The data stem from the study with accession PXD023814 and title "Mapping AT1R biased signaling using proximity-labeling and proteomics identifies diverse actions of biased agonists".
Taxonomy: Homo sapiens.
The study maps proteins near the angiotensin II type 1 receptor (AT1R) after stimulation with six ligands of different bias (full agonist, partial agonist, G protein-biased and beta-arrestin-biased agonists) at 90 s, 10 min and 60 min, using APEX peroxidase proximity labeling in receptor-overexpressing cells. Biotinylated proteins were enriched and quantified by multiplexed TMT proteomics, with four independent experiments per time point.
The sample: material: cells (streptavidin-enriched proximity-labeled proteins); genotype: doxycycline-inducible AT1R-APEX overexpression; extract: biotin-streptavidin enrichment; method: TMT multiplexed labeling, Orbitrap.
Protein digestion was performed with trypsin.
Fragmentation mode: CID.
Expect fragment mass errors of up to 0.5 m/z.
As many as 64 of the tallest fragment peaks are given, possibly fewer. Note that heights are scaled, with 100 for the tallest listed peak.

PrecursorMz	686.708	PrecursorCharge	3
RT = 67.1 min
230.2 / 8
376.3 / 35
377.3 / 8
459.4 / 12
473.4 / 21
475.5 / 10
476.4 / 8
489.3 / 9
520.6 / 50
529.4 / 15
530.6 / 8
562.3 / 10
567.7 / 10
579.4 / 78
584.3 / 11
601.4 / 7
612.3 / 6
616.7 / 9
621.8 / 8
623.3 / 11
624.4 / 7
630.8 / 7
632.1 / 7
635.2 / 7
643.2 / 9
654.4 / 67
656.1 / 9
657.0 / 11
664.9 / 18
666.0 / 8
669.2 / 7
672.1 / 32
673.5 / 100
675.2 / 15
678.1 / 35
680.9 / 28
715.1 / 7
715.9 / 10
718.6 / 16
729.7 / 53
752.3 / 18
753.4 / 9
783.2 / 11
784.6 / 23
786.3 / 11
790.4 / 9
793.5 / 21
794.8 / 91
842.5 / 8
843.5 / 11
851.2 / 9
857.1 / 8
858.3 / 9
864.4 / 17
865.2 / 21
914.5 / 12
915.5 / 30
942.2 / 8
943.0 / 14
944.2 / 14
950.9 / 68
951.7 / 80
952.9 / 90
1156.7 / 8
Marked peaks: y(1) +K[+229.1629] at 376.3, y(2) +P at 473.4, y(3) +Q at 601.4, y(8)++ at 562.3, y(11)++ +EIA at 718.6, y(12)++ +E at 783.2, y(13)++ +Y at 864.4, b(3) +[+229.1629]-TYE at 623.3, b(5) +EI at 865.2, b(11)++ at 729.7, b(12)++ +Q at 793.5, y(3)-NH3 at 584.3, b(12)-H2O++ at 784.6, y(4) or b(4) at 752.3, p-H2O+++ at 680.9, y(1) isotope at 377.3
Top candidate: [+229.1629]-TYEEIASLVAEQPK[+229.1629] with a sodium ion in place of a proton (+21.982 Da); the site is not settled
ID confidence: 40%
Observed mass: 2057.102 Da